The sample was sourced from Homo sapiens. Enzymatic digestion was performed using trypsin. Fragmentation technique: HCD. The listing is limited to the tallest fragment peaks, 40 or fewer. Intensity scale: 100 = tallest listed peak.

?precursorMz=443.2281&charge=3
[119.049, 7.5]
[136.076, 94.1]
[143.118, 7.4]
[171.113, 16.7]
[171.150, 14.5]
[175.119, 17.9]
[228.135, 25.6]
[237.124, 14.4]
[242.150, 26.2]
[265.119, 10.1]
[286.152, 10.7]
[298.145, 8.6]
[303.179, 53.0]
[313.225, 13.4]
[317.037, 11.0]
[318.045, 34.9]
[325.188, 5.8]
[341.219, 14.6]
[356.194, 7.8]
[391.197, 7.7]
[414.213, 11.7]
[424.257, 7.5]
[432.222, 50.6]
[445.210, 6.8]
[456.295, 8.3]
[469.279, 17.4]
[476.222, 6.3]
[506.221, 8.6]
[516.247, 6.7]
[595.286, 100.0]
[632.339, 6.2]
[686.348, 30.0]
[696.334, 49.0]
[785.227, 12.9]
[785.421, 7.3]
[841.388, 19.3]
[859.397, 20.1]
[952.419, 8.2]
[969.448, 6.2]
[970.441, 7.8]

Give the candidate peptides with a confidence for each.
{"IGAVQYTYEQR": 0.99}

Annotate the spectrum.
y1 175.119 | y2 303.179 | y3 432.222 | y4 595.286 | y4²⁺ 298.145 | y5 696.334 | y6 859.397 | b2 171.113 | b3 242.150 | b4 341.219 | b5 469.279 | b6 632.339 | y2-NH3 286.152 | y3-H2O 414.213 | y6-H2O 841.388 | y7-H2O 969.448 | a2 143.118 | a4 313.225 | int. VQ 228.135 | int. YT-CO 237.124 | int. YT 265.119 | int. GAVQ 356.194 | int. VQY 391.197 | imm. Y 136.076

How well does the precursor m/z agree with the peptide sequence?
A theoretical m/z of 443.2262 puts the error at +4.3 ppm.

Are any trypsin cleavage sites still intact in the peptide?
The peptide contains none.

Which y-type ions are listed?
y1, y2, y3, y4, y5 and y6.